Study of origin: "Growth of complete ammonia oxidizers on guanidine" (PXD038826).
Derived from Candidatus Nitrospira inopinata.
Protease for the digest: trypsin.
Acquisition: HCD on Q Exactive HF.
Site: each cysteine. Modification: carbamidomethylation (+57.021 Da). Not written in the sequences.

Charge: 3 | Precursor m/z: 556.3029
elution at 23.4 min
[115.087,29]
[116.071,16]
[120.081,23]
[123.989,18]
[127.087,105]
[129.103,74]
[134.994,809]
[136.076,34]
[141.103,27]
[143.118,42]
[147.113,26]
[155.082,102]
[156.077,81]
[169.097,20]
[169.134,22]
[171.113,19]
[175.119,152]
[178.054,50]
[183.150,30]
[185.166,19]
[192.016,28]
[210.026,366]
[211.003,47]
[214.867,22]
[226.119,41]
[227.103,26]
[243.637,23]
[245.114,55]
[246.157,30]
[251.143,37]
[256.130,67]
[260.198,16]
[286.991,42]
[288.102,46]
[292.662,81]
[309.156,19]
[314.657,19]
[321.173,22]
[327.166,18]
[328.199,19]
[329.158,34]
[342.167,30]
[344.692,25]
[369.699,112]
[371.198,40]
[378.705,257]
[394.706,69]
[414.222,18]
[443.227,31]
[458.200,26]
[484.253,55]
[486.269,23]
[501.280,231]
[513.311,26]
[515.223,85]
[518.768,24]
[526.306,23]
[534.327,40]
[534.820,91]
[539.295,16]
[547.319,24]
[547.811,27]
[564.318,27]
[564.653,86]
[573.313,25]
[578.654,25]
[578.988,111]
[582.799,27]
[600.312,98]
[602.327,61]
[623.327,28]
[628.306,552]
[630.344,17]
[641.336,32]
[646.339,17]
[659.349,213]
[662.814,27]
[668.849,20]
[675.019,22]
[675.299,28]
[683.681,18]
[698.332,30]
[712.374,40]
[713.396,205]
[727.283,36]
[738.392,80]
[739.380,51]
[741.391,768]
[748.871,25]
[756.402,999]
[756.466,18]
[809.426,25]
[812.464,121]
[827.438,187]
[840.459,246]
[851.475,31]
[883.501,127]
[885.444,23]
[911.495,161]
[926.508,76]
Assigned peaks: 127.087 (int. PG-CO), 141.103 (int. AP-CO), 143.118 (int. GL-CO), 155.082 (int. PG), 156.077 (b_3-H2O++), 169.097 (int. AP), 171.113 (int. GL), 175.119 (y_1+), 226.119 (int. PQ), 251.143 (y_4++), 256.130 (int. PGT), 292.662 (y_5-H2O++), 309.156 (int. TPQ-H2O), 314.657 (b_6++), 321.173 (y_6-H2O++), 327.166 (int. TPQ), 329.158 (b_3+), 369.699 (y_7-H2O++), 371.198 (b_7++), 378.705 (y_7++), 414.222 (y_8++), 458.200 (b_4+), 484.253 (y_4-NH3+), 501.280 (y_4+), 515.223 (b_5+), 600.312 (a_6+), 602.327 (y_5+), 628.306 (b_6+), 641.336 (y_6-H2O+), 659.349 (y_6+), 713.396 (a_7+), 738.392 (y_7-H2O+), 739.380 (y_7-NH3+), 741.391 (b_7+), 756.402 (y_7+), 809.426 (y_8-H2O+), 812.464 (a_8+), 827.438 (y_8+), 840.459 (b_8+), 883.501 (a_9+), 911.495 (b_9+), 926.508 (y_9+)
Putative peptide: RGDEGLIVAPGTPQTR
How sure: confident, 99%
Next best: -
Mods: none
Chemical formula: C70H119N23O24
Calculated monoisotopic mass: 1665.8798 Da
Backbone bonds with an ion: 11 of 15
Taxon: Candidatus Nitrospira
Observed mass: 1665.887 Da